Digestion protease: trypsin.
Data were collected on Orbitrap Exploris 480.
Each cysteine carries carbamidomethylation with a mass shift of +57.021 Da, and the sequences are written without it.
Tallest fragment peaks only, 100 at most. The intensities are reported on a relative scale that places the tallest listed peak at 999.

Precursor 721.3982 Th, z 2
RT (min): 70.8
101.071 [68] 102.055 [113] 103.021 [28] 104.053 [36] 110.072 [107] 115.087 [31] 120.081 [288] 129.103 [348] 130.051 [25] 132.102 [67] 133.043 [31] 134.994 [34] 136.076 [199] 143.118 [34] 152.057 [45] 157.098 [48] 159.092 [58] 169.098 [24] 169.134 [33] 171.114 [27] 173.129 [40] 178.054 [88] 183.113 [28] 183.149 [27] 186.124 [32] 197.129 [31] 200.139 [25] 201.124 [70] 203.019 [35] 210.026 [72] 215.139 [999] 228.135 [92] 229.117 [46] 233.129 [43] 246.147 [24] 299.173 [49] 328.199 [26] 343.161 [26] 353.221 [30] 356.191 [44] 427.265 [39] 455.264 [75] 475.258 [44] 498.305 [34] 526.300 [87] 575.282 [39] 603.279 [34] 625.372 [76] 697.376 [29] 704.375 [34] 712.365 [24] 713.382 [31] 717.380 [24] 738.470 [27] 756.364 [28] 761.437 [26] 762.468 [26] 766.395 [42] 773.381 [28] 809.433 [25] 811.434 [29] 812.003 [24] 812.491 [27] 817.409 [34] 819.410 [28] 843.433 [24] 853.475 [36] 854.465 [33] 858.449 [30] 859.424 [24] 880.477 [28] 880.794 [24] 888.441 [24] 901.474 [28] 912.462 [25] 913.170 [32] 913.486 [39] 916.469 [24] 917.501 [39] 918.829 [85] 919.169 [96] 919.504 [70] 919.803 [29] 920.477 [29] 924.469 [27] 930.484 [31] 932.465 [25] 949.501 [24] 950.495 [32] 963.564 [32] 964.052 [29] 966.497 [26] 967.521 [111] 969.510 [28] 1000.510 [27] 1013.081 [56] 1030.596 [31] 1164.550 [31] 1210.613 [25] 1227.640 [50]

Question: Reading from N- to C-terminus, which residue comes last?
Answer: V, valine.

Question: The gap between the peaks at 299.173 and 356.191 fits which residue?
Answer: A residue mass of 57.021, that of glycine (G), matches the observed gap of 57.018.

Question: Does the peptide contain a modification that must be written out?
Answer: No.

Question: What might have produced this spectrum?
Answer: GVAAGVAVLDNPYPV
Match confidence: 0.99

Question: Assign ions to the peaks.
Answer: 129.10 (a2); 136.08 (imm. Y); 143.12 (int VA-CO); 157.10 (b2); 171.11 (int VA); 197.13 (y2-H2O); 200.14 (a3); 201.12 (int LD-CO); 215.14 (y2); 228.14 (b3); 229.12 (int LD); 299.17 (b4); 328.20 (a5); 343.16 (int LDN); 356.19 (b5); 427.27 (a6); 455.26 (b6); 475.26 (y4); 498.31 (a7); 526.30 (b7); 625.37 (b8); 817.41 (y7); 853.48 (b10); 916.47 (y8); 949.50 (b11-H2O); 950.50 (b11-NH3); 967.52 (b11); 969.51 (y9-H2O); 1210.61 (b13-NH3); 1227.64 (b13)

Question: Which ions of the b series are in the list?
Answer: b2, b3, b4, b5, b6, b7, b8, b10, b11 and b13.

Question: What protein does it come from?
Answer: Glutathione synthetase (GSS, P48637), residues 460 to 474.